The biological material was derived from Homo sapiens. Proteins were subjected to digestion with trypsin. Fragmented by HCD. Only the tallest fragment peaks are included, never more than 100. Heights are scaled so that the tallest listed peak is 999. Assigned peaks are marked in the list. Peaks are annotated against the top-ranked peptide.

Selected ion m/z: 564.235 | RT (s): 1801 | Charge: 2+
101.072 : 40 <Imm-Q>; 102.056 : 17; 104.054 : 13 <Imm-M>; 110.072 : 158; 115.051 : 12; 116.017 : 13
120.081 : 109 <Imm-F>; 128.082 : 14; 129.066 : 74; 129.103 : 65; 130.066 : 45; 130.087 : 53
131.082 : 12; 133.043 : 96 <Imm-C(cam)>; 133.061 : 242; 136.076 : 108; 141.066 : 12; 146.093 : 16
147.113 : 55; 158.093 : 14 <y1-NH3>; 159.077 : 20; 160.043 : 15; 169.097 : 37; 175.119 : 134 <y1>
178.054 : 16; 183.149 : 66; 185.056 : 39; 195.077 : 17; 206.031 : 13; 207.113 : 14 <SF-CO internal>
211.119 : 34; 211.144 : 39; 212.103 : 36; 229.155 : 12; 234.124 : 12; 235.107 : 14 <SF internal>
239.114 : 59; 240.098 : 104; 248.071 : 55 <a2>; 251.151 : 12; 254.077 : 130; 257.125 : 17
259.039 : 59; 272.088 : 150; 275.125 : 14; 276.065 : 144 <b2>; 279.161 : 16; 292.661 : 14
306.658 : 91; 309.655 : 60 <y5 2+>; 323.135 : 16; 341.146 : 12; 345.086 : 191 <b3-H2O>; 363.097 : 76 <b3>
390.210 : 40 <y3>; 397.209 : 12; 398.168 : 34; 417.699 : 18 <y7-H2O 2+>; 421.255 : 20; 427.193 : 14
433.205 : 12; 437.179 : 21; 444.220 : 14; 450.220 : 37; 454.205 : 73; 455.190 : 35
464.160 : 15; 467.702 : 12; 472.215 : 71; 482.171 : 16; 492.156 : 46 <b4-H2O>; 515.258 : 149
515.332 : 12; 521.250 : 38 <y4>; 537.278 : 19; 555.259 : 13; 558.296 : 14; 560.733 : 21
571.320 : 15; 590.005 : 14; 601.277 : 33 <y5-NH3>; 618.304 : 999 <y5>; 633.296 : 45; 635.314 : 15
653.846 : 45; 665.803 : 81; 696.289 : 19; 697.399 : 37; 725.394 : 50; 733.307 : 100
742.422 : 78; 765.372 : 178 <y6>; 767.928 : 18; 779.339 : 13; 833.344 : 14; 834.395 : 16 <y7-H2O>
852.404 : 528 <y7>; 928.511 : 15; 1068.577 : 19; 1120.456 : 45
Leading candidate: DC(cam)SFPMSQR
ID confidence: 99%
Calculated mass: 1126.4536 Da
Intensity explained: 47%
Bond coverage: 6 of 8
Protein's organism: Homo sapiens
Order not shown by the fragments: D1-C2, S7-Q8